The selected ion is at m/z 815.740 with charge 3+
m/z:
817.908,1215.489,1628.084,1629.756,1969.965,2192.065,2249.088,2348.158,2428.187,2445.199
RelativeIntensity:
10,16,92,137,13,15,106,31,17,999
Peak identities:
y20: 2192.065
y21: 2249.088
y22: 2348.158
p: 2445.199
Plausible peptides: {"PVGPAGGNQMLEQYDKLQDGSIK": "60%"}

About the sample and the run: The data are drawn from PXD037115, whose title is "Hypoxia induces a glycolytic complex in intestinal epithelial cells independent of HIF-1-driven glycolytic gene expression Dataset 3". The sample was sourced from Homo sapiens. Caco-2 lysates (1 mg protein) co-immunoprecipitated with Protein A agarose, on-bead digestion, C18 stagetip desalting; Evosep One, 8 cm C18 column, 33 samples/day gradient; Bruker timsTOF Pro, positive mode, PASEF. Sample conditions: strain: Caco-2; material: cells. Proteolysis: trypsin. Charge deconvolution was applied to those fragments whose charge was readable.